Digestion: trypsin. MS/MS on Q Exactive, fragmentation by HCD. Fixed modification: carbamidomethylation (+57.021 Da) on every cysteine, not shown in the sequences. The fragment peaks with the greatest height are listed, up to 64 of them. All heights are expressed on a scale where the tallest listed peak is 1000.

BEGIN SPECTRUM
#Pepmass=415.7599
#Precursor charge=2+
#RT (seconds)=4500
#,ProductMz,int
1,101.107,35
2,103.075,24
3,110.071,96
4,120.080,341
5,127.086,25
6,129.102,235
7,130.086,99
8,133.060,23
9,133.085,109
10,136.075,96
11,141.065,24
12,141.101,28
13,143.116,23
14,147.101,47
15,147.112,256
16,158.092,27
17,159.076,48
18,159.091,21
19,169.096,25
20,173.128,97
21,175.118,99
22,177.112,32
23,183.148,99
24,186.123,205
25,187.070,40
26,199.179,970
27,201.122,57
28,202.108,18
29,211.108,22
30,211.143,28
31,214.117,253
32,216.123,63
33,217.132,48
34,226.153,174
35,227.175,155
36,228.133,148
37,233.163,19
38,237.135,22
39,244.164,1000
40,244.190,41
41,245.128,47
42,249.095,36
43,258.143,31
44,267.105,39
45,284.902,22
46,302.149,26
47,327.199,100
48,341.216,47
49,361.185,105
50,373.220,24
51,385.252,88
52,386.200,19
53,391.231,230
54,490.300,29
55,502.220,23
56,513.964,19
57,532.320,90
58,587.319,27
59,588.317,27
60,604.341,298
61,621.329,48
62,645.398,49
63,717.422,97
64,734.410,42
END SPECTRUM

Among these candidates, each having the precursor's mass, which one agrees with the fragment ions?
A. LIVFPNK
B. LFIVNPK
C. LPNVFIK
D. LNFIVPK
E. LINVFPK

Answer: E
In terms of matched b and y ions, the counts are 4 for A, 3 for B, 3 for C, 4 for D and 8 for E.

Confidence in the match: 99%
Interpreted peaks: Imm-K = 101.107; Imm-F = 120.080; y1-H2O = 129.102; y1-NH3 = 130.086; y1 = 147.112; internal NV-CO = 186.123; a2 = 199.179; internal NV = 214.117; internal FP-CO = 217.132; y2-H2O = 226.153; b2 = 227.175; internal IN = 228.133; y2 = 244.164; internal FP = 245.128; internal INV = 327.199; b3 = 341.216; internal NVF = 361.185; y3-H2O = 373.220; y3 = 391.231; y4 = 490.300; y5-NH3 = 587.319; y5 = 604.341; y6 = 717.422